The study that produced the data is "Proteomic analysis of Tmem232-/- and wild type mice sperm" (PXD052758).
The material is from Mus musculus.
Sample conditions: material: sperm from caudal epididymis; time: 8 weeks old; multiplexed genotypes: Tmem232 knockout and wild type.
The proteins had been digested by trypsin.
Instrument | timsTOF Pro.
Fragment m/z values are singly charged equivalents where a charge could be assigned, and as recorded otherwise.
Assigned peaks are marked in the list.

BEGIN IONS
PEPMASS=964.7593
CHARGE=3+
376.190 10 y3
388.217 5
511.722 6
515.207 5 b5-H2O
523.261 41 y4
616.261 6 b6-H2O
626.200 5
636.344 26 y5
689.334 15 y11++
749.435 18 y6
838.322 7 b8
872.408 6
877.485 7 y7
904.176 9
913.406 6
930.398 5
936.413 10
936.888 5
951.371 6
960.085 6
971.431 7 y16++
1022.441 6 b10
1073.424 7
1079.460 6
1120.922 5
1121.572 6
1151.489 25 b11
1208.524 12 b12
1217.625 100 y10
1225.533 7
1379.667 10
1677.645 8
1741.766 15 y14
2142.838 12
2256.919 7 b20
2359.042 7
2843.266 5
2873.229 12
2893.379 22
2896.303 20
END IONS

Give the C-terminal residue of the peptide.
It is arginine (R).

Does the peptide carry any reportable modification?
Yes, it is modified: oxidation on M8, carbamidomethylation on C13 and carbamidomethylation on C15.

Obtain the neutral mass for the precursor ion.
2891.256 Da, i.e. (m/z − 1.00728) × 3.

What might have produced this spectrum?
TQDSTTGM[Oxidation]LAEGC[Carbamidomethyl]FC[Carbamidomethyl]PENQLLFNSR, probability 99%

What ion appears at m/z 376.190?
Ion y3 is the peak at m/z 376.190: the last 3 residues (NSR), charge 1+.

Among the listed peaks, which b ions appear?
b8, b10, b11, b12 and b20.

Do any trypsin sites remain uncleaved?
None present.